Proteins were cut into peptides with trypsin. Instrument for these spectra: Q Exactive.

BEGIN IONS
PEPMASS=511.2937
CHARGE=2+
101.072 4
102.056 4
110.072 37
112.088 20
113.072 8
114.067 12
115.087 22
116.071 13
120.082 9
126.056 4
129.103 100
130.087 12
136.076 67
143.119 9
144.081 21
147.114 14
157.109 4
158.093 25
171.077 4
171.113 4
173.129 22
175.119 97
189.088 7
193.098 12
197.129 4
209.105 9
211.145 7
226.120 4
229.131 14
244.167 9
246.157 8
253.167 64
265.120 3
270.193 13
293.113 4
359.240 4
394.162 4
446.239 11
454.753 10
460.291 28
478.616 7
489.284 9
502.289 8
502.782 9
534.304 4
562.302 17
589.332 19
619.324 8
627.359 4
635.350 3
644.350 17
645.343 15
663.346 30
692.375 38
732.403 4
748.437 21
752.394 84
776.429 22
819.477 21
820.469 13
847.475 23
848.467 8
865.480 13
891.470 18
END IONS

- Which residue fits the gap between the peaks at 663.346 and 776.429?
  The gap equals 113.083 and corresponds to leucine or isoleucine (L/I), which has a residue mass of 113.084.

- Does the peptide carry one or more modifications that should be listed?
  No modification to report.

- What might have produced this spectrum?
  * LRYETIAR 0.99

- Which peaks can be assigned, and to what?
  175.119 [y1] | 246.157 [y2] | 359.240 [y3] | 460.291 [y4] | 589.332 [y5] | 752.394 [y6] | 454.753 [y7²⁺] | 270.193 [b2] | 562.302 [b4] | 663.346 [b5] | 776.429 [b6] | 847.475 [b7] | 157.109 [y1-H2O] | 158.093 [y1-NH3] | 229.131 [y2-NH3] | 891.470 [y7-NH3] | 446.239 [y7-NH3²⁺] | 253.167 [b2-NH3] | 645.343 [b5-H2O] | 534.304 [a4] | 635.350 [a5] | 748.437 [a6] | 819.477 [a7] | 502.289 [parent-H2O²⁺] | 502.782 [parent-NH3²⁺] | 265.120 [YE-CO internal] | 293.113 [YE internal] | 394.162 [YET internal] | 102.056 [imm E] | 112.088 [imm R-NH3] | 136.076 [imm Y]

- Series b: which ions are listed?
  b2, b4, b5, b6 and b7.

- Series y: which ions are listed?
  y1, y2, y3, y4, y5, y6 and y7.

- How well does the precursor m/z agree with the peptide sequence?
  We calculate m/z 511.2931, so the error is +1.2 ppm.

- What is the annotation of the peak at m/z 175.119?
  For m/z 175.119, the assignment is y1: the last residue (R), charge 1+.